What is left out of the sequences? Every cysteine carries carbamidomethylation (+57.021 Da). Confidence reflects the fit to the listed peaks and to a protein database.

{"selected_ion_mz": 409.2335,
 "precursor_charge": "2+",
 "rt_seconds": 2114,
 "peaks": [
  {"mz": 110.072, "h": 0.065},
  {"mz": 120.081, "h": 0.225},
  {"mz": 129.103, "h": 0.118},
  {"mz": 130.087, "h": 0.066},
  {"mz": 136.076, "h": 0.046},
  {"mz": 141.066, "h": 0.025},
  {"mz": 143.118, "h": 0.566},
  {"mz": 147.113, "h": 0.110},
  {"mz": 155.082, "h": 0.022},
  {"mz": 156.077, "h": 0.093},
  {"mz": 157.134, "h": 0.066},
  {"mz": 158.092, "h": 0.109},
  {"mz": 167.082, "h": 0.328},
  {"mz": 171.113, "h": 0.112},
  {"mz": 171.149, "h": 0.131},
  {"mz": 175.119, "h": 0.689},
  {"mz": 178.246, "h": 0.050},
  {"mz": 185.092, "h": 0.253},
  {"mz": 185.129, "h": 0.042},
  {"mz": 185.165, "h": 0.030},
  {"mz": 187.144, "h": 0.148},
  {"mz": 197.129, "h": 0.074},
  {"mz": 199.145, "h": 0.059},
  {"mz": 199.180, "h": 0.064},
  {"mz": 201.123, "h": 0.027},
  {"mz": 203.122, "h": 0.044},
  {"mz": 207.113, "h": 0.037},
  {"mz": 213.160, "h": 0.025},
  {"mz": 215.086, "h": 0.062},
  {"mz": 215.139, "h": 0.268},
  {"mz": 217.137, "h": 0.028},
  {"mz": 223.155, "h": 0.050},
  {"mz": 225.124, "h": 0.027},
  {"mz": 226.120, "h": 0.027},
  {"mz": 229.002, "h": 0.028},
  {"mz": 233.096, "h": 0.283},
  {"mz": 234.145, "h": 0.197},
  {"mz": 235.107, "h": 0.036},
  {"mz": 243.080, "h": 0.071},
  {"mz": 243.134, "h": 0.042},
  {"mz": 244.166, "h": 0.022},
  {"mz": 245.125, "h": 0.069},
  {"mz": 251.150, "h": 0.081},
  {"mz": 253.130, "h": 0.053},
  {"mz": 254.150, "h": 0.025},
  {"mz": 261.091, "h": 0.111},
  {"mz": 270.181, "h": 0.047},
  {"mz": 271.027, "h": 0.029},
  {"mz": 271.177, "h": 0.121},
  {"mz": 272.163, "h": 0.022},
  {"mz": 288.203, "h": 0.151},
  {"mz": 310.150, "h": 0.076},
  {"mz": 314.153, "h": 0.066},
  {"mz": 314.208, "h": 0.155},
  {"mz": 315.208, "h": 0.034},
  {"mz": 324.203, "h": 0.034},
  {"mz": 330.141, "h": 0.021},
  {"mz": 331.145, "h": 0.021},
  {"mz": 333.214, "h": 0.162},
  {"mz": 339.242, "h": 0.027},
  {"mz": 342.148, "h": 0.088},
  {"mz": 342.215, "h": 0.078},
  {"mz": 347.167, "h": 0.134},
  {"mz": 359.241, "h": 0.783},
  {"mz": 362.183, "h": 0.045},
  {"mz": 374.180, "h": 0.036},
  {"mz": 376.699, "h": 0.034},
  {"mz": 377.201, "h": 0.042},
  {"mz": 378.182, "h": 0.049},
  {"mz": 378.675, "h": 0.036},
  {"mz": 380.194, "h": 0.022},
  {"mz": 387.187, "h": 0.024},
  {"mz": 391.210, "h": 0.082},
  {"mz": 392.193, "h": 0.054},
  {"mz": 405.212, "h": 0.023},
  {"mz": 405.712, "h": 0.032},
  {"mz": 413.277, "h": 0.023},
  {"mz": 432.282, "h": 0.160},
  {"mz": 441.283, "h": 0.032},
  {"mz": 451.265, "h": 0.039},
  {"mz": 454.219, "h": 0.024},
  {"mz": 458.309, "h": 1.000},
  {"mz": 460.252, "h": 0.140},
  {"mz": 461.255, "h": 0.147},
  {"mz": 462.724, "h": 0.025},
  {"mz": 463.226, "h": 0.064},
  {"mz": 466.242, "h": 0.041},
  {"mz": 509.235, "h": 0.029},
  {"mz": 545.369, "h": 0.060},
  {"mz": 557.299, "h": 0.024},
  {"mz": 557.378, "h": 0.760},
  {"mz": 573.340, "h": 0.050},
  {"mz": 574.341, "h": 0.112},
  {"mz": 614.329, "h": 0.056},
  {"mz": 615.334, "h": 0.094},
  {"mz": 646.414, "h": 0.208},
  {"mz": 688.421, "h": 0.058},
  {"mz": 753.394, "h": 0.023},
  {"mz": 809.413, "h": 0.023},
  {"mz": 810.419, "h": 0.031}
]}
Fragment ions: y1 +R 175.119, y2 +I 288.203, y3 +A 359.241, y4 +V 458.309, y5 +V 557.378, y6 +M 688.421, b2 +EM 261.091, y1-NH3 158.092, y2-NH3 271.177, y3-NH3 342.215, y4-NH3 441.283, b2-H2O 243.080, b3-H2O 342.148, a2 233.096, internal VVA 270.181
Potential peptides:
1) EMVVAIR (confidence 99%)
PTMs: none
Calculated monoisotopic mass: 816.4528 Da
Error: -0.4 ppm
Bond coverage: 6 of 6
Likely co-fragmented peptide: GITLVVSK (2+, m/z 408.76): y1 147.113, b2 171.113, y2 234.145, b3 272.163, y3 333.214, y4 432.282, y5 545.369, y6 646.414

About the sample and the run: The sample was prepared from Moorella thermoacetica ATCC 39073. Sample details: strain: ATCC 39073. enzyme=trypsin. The instrument was Orbitrap Fusion Lumos, and the fragmentation method was HCD.